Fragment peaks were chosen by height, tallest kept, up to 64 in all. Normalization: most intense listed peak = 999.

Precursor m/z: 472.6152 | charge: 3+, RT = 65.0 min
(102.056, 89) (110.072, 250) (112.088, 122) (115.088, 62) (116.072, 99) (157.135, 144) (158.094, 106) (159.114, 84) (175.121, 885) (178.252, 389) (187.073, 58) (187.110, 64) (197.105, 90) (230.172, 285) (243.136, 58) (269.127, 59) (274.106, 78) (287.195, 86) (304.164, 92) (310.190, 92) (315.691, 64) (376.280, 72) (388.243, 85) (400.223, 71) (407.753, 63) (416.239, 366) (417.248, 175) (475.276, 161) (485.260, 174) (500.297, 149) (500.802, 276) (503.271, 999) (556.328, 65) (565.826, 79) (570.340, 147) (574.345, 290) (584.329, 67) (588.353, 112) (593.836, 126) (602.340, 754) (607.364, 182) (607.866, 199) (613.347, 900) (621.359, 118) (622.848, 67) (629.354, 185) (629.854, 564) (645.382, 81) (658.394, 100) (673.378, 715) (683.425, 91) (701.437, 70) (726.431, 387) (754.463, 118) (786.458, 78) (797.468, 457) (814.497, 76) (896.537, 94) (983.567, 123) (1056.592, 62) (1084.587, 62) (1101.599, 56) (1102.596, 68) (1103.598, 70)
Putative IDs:
1. [TMT6plex]-GESVAIGRLER (confidence 99%)
Elemental formula: C57[13C]4H107N18[15N]O19
Calculated monoisotopic mass: 1414.8095 Da
Intensity explained: 70%
Residues whose order the peaks leave open: G7-R8
Annotated peaks: 102.056 Imm-E, 112.088 Imm-R-NH3, 158.094 y1-NH3, 159.114 internal SV-CO, 175.121 y1, 187.110 internal SV, 230.172 cleaved tag, 243.136 internal LE, 287.195 b1, 304.164 y2, 315.691 y5++, 388.243 a2, 400.223 y3-NH3, 407.753 y7++, 416.239 b2, 417.248 y3, 475.276 a3, 485.260 b3-H2O, 500.297 b8++, 500.802 y9++, 503.271 b3, 556.328 y4-NH3, 574.345 a4, 584.329 b4-H2O, 602.340 b4, 613.347 y5-NH3, 621.359 b10++, 645.382 a5, 673.378 b5, 726.431 y6-NH3, 786.458 b6, 797.468 y7-NH3, 814.497 y7, 896.537 y8-NH3, 983.567 y9-NH3

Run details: The analysed material came from Desulfitobacterium hafniense DCB-2. The sample: strain: DCB-2; material: cells; extract: OFF-Gel peptide fraction; fraction: 08. The protein sample was treated with trypsin for digestion. Instrument and fragmentation method: Orbitrap Fusion Lumos, HCD.